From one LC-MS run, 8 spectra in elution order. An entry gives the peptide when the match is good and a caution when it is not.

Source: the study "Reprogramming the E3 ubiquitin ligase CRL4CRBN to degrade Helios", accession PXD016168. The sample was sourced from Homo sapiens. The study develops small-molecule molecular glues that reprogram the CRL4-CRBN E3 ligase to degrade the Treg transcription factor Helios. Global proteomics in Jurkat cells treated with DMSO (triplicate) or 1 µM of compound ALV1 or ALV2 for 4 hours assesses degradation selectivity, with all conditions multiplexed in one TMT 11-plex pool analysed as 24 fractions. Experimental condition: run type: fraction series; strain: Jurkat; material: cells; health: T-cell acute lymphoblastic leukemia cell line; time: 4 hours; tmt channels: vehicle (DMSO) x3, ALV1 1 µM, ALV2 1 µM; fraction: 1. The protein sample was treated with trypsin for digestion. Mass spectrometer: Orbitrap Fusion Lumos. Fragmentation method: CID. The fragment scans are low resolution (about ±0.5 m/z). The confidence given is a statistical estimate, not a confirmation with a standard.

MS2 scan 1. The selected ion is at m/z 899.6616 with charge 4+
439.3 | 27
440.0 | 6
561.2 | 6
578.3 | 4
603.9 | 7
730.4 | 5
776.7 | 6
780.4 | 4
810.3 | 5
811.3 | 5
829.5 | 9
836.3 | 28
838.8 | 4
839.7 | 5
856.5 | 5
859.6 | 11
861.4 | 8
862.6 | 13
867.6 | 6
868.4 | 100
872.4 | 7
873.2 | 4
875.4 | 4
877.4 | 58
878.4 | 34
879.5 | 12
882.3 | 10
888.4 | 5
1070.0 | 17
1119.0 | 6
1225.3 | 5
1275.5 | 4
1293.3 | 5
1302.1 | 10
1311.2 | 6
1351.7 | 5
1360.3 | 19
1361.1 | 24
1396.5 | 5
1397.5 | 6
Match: NAEQNGPVDGQGDNPGPQAAEQGTDTAVPSDSDK[TMT6plex]
ID confidence: tentative, 60%
Next best: none found
Precursor neutral mass: 3594.617 Da
Labelled peaks:
y6++	439.3
y3	578.3
y5	780.4
b8	810.3
y6-H2O	859.6
y15++	875.4
y6	877.4
y6 13C	878.4
b18++	888.4
b28++	1360.3
b14	1396.5

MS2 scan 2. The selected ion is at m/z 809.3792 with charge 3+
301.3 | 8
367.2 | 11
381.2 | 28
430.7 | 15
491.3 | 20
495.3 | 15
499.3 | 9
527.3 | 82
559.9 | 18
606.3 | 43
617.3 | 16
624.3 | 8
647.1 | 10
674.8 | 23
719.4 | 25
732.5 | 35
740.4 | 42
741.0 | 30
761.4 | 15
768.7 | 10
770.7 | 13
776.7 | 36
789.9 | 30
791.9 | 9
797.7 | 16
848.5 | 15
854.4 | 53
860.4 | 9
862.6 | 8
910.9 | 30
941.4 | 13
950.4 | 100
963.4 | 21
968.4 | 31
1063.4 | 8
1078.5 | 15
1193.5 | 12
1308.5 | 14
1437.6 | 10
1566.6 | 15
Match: [TMT6plex]-APEPHVEEDDDDELDS[Formyl]K[TMT6plex]
ID confidence: fairly confident, 90%
Next best: none found
Mass error: -0.7 ppm | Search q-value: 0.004 | Precursor neutral mass: 2425.116 Da | Stretches of unproven order: P2-E3, S16-K17
Labelled peaks:
b1	301.3
b5++ or b2-NH3	381.2
b6++	430.7
y2	491.3
b7++	495.3
a3	499.3
b3	527.3
b8++	559.9
y3	606.3
b9++	617.3
b4	624.3
b10++	674.8
y4	719.4
b11++	732.5
b5	761.4
b12++	789.9
y5	848.5
b13++	854.4
b6	860.4
b14++	910.9
y14-H2O++	941.4
y14++	950.4
y6	963.4
b15++	968.4
y16++	1063.4
y7	1078.5
y8	1193.5
y9	1308.5
y10	1437.6
y11	1566.6

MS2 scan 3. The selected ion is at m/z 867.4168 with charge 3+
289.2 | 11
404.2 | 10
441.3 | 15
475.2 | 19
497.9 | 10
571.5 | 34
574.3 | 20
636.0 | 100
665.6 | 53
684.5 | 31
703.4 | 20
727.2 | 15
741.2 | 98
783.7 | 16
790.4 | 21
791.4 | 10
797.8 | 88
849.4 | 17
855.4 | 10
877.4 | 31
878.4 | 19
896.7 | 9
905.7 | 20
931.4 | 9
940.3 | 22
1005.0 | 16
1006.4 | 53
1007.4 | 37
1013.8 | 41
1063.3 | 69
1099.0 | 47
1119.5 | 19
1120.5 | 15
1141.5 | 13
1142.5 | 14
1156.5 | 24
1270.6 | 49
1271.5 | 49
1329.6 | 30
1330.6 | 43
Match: [TMT6plex]-GHDEGSSLEEPLIESSEVADNR isolated at M+1
ID confidence: confident, 99%
Next best: none found
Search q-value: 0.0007 | Precursor neutral mass: 2599.229 Da (M+1 peak) | Stretches of unproven order: G1-E9, N21-R22
Labelled peaks:
y2	289.2
y3	404.2
b7-H2O++	441.3
y4	475.2
b9++	571.5
y5	574.3
b10++	636.0
y12++	665.6
b11++	684.5
y6	703.4
b12++	741.2
y7	790.4
y7 13C	791.4
b13++	797.8
y8	877.4
y8 13C	878.4
b15-H2O++	896.7
b15++	905.7
y9	1006.4
y9 13C	1007.4
b17++	1013.8
b18++	1063.3
b19++	1099.0
y10	1119.5
y10 13C	1120.5
b9	1141.5
b10	1270.6
b10 13C	1271.5
y12	1329.6

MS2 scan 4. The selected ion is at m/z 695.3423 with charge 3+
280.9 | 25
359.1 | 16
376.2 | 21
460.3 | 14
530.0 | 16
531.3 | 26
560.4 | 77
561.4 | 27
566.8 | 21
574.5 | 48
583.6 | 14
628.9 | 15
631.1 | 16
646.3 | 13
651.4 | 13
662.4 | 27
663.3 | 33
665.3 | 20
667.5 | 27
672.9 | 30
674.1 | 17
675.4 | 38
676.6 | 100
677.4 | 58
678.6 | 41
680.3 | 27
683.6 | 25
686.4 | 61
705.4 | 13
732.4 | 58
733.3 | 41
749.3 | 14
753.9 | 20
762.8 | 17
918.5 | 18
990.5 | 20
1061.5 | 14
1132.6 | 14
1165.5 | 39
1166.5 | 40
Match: [TMT6plex]-M[Oxidation]EIDDGTSAWGDPSK[TMT6plex] isolated at M+1
ID confidence: fairly confident, 90%
Next best: none found
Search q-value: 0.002 | Precursor neutral mass: 2083.005 Da (M+1 peak) | Stretches of unproven order: M1-A9, P13-S14
Labelled peaks:
y3++	280.9
y1	376.2
y8-H2O++	530.0
y3	560.4
y3 13C	561.4
b9-H2O++	574.5
b9++	583.6
b10-H2O++	667.5
y4	675.4
b10++	676.6
y5	732.4
y6	918.5
b9	1165.5

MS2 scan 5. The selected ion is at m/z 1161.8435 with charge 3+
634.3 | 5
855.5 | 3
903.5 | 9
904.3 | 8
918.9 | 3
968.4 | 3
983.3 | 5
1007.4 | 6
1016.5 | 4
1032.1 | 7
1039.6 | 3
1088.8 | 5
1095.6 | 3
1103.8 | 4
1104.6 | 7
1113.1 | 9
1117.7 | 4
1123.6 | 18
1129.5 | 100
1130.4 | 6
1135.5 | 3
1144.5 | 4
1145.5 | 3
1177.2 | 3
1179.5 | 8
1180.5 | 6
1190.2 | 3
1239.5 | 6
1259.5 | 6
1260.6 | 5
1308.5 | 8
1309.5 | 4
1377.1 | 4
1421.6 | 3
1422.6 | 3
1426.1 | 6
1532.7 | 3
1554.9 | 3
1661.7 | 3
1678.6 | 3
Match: [TMT6plex]-GENPFEIQDHS[Phospho]QDQQIEGDEEDEEK[TMT6plex]
ID confidence: fairly confident, 85%
Next best: none found
Mass error: +1.3 ppm | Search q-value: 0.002 | Precursor neutral mass: 3482.509 Da | Stretches of unproven order: G1-E6, H10-Q15, G18-D19, E20-D22, E23-K25
Labelled peaks:
y3	634.3
b6	903.5
b14-H3PO4++	918.9
y6	1007.4
b7	1016.5
b15++	1032.1
b16-H3PO4++	1039.6
y16++	1113.1
precursor-H3PO4+++	1129.5
b8	1144.5
b8 13C	1145.5
y8	1179.5
y8 13C	1180.5
b19-H3PO4++	1190.2
b9	1259.5
b9 13C	1260.6
y9	1308.5
y9 13C	1309.5
y10	1421.6
y10 13C	1422.6
y11-NH3	1532.7

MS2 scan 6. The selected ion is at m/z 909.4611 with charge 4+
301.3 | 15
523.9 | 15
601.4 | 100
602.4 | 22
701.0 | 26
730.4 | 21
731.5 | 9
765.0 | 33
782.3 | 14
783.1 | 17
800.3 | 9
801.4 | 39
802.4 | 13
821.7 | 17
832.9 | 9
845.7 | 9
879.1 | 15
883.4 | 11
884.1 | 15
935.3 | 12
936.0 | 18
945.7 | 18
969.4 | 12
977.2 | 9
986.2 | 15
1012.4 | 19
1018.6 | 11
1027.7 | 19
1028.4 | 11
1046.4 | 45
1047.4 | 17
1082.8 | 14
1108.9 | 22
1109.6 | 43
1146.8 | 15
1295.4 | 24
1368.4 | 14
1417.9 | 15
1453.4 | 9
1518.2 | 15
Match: [TMT6plex]-TAQQN[Deamidated]GDTPEAQGLDITTYGESNLVAEPQK[TMT6plex]
ID confidence: leaning, 75%
Next best: none found
Precursor neutral mass: 3633.815 Da
Labelled peaks:
y3++	301.3
b8++	523.9
y3	601.4
y3 13C	602.4
y11++	701.0
y4	730.4
y4 13C	731.5
b13++	765.0
y12++	782.3
y5	801.4
y13++	832.9
b15++	879.1
y14++ or y6-NH3	883.4
b16++	935.3
b17-H2O++	977.2
b17++	986.2
b18-H2O++	1027.7
b8-H2O	1028.4
b8	1046.4
b8 13C	1047.4
y18++	1082.8
b19-H2O++	1108.9
y19++ or b20++	1146.8
y22++	1295.4
b24++	1368.4
b25++	1417.9
b26++	1453.4
b27++	1518.2

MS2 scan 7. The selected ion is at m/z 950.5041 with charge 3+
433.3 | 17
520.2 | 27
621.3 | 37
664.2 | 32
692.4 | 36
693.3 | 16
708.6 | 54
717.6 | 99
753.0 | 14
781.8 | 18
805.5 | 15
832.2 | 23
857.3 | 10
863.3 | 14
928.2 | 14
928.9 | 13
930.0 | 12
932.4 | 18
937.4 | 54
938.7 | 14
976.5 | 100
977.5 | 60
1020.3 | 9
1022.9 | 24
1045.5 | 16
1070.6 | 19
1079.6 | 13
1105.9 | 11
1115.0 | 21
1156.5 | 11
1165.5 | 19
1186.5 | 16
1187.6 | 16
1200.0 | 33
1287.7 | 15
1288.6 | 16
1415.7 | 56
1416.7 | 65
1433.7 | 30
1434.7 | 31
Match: [TMT6plex]-LSSWC[Carbamidomethyl]IPLTGAPNSDNTLATSGK[TMT6plex] isolated at M+1
ID confidence: fairly confident, 85%
Next best: [TMT6plex]-LSSWC[Carbamidomethyl]IPLTGAPN[Deamidated]SDNTLATSGK[TMT6plex] (doubtful, 10%); [TMT6plex]-LSSWC[Carbamidomethyl]IPLTGAPNSDN[Deamidated]TLATSGK[TMT6plex] (doubtful, 5%)
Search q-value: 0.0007 | Precursor neutral mass: 2848.490 Da (M+1 peak) | Stretches of unproven order: L1-C5, P7-L8, P12-S14, D15-T17, G22-K23
Labelled peaks (best match):
y2	433.3
y3	520.2
y4	621.3
y5	692.4
y5 13C	693.3
b11++	708.6
y12++	717.6
y13++	753.0
y14++	781.8
y6	805.5
y15++	832.2
b14++	857.3
b5	863.3
y17-H2O++	928.2
y17++	937.4
b6	976.5
b6 13C	977.5
b17++	1022.9
b19++	1115.0
b20-H2O++ or b20-NH3++	1156.5
b20++	1165.5
b8	1186.5
b9	1287.7
b11	1415.7
y12-NH3	1416.7
y12	1433.7
y12 13C	1434.7

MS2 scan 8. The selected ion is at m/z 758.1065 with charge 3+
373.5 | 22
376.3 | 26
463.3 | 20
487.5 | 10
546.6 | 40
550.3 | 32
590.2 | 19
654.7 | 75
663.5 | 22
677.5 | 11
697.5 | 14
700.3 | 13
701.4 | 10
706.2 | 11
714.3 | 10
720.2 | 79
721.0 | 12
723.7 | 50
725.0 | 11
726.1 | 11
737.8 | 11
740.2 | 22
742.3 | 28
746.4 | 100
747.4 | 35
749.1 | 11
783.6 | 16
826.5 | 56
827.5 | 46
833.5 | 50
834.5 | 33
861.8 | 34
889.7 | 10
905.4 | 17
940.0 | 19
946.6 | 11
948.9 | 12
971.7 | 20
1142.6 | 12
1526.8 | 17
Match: [TMT6plex]-LPGTVEPPASFLSPVSSK[TMT6plex] isolated at M+1
ID confidence: fairly confident, 90%
Next best: none found
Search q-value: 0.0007 | Precursor neutral mass: 2271.298 Da (M+1 peak) | Stretches of unproven order: L1-V5, P7-A9, S10-F11, P14-V15
Labelled peaks:
y1	376.3
y2	463.3
b9++	546.6
y3	550.3
b11-H2O++	654.7
b11++	663.5
b5	697.5
b12++	720.2
y12++	723.7
y5	746.4
y5 13C	747.4
b6	826.5
y6	833.5
y6 13C	834.5
b15++	861.8
b16++ or b7-H2O	905.4
y7	946.6
b17++	948.9